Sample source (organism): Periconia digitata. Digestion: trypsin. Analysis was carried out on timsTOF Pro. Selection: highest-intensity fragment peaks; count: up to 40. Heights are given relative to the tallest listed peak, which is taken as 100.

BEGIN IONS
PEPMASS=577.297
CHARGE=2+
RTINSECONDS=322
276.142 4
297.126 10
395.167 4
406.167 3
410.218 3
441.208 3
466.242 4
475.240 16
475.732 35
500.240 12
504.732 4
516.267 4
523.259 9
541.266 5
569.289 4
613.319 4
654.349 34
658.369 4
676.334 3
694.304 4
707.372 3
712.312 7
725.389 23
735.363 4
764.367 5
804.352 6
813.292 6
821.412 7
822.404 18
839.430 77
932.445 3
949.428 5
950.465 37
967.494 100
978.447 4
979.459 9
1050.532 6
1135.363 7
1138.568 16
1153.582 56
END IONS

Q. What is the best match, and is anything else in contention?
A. SVQNAIQEHK [0.99]

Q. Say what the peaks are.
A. 541.266 (y4); 654.349 (y5); 725.389 (y6); 839.430 (y7); 967.494 (y8); 500.240 (b5); 613.319 (b6); 523.259 (y4-H2O); 707.372 (y6-H2O); 821.412 (y7-H2O); 822.404 (y7-NH3); 950.465 (y8-NH3); 475.240 (y8-H2O++); 475.732 (y8-NH3++); 1153.582 (p)

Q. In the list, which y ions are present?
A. y4, y5, y6, y7 and y8.

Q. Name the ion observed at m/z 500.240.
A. m/z 500.240 = b5; the first 5 residues (SVQNA), charge 1+.